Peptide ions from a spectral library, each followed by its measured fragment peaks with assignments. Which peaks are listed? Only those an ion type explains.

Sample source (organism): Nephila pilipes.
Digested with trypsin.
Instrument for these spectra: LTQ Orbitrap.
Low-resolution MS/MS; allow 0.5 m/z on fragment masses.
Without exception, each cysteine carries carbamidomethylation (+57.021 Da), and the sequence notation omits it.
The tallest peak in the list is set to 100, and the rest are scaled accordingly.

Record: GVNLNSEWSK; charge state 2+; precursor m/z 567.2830
mass=234.11, height=14 (y2)
mass=270.99, height=13 (b3)
mass=356.10, height=13 (a4)
mass=367.23, height=4 (b4-NH3)
mass=384.08, height=24 (b4)
mass=420.36, height=28 (y3)
mass=489.20, height=64 (y8²⁺)
mass=498.25, height=16 (b5)
mass=549.46, height=50 (y4)
mass=558.20, height=68 (prec-H2O²⁺)
mass=585.39, height=10 (b6)
mass=636.18, height=53 (y5)
mass=696.47, height=6 (b7-H2O)
mass=697.44, height=16 (b7-NH3)
mass=714.28, height=8 (b7)
mass=750.40, height=100 (y6)
mass=751.40, height=11 (y6+i)
mass=845.54, height=6 (y7-H2O)
mass=863.56, height=28 (y7)
mass=883.33, height=16 (b8-NH3)
mass=900.56, height=16 (b8)
mass=970.37, height=7 (b9-NH3)
mass=977.39, height=63 (y8)
mass=978.56, height=8 (y8+i)
mass=987.51, height=9 (b9)
Conf.: 99%